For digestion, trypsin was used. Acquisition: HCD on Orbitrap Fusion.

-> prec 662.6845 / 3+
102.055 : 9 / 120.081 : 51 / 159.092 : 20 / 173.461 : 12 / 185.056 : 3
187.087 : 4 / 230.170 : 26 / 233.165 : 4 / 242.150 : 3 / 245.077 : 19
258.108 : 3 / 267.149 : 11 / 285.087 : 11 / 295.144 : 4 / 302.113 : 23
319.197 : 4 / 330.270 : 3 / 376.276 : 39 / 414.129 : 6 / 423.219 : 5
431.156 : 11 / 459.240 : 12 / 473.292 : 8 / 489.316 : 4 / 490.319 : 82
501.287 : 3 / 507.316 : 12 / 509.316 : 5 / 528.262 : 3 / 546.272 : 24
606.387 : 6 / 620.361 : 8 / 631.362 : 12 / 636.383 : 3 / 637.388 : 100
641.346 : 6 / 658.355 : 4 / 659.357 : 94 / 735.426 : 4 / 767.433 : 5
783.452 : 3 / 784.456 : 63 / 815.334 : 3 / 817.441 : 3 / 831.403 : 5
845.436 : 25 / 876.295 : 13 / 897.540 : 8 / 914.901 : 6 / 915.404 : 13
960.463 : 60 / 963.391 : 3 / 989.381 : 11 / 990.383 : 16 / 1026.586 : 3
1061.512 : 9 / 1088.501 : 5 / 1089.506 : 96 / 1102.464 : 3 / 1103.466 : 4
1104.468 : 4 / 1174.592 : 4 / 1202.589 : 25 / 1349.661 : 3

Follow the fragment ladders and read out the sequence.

Precursor (3+) at m/z 662.6845: neutral mass 1985.032 Da.

Reading the y ions from the C-terminus, with water plus a proton (19.018) as the start:
y1 376.276: +357.258 = K(+229.16)
y2 490.319: +114.043 = N
y3 637.388: +147.069 = F
y4 784.456: +147.068 = F
y5 897.540: +113.084 = L/I
y6 1026.586: +129.046 = E
Gap from the last y ion to MH+: 959.45 = a gap of unknown composition

Reading the b ions from the N-terminus, with a proton (1.007) as the start:
b2 459.240: +458.233 = a gap that may be D + N, after taking off the terminal +229.16 (this step gives no order)
b3 546.272: +87.032 = S
b4 659.357: +113.085 = L/I
b5 845.436: +186.079 = W
b6 960.463: +115.027 = D
b7 1089.506: +129.043 = E
b8 1202.589: +113.083 = L/I
b9 1349.661: +147.072 = F
From the last b ion to the whole peptide (MH+, less water): 618.37 = a gap of unknown composition

Result: [458.233]SLWDELFFNK(tmt), incomplete where a mass is shown. I and L are not distinguished.

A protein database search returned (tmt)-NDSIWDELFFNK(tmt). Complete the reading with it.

458.233 = (tmt)-ND (calculated 458.233)
Peptide mass: 1985.030 Da (calculated).

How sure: 99%
Fragment ions:
  102.055 imm. E
  120.081 imm. F
  159.092 imm. W
  230.170 cleaved tag
  245.077 internal DE
  267.149 internal FF-CO
  295.144 internal FF
  302.113 internal WD
  319.197 y3++
  376.276 y1+
  431.156 internal WDE
  459.240 b2+
  473.292 y2-NH3+
  490.319 y2+
  528.262 b3-H2O+
  546.272 b3+
  620.361 y3-NH3+
  631.362 a4+
  637.388 y3+
  641.346 b4-H2O+
  659.357 b4+
  767.433 y4-NH3+
  784.456 y4+
  817.441 a5+
  845.436 b5+
  897.540 y5+
  960.463 b6+
  1026.586 y6+
  1061.512 a7+
  1089.506 b7+
  1174.592 a8+
  1202.589 b8+
  1349.661 b9+